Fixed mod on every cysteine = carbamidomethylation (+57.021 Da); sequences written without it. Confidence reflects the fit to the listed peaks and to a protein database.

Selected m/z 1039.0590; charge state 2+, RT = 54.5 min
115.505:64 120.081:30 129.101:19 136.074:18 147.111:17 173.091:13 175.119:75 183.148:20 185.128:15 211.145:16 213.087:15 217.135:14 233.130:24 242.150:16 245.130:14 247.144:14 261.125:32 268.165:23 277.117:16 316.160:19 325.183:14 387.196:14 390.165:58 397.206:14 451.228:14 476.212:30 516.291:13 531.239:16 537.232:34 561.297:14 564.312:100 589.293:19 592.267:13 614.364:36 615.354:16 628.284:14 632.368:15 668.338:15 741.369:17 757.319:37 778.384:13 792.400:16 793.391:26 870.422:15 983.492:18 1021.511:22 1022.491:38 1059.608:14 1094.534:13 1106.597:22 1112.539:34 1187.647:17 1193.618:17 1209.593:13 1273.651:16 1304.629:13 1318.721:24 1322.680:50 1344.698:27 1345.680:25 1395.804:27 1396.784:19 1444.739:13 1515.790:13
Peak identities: 129.101 is y1-H2O, 147.111 is y1, 185.128 is b2, 261.125 is y2-NH3, 268.165 is b3-H2O, 615.354 is y5-NH3, 628.284 is b7-H2O, 632.368 is y5, 741.369 is b8-H2O, 1059.608 is y9, 1187.647 is y10, 1318.721 is y11
Assignment: LATADSSLMQTNIVLQLMK
Confidence: 0.90
Calculated monoisotopic mass: 2076.0959 Da
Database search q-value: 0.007
Precursor neutral mass: 2076.103 Da
Order taken from the database: L1-A2, T3-L8, T11-V14, L15-M18

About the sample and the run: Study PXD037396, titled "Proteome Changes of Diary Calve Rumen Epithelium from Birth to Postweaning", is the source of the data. Sample species: Bos taurus. Conditions of this sample: strain: Holstein; material: rumen epithelium. The protease here was trypsin. Mass spectrometer: Q Exactive HF. Fragmentation method: HCD.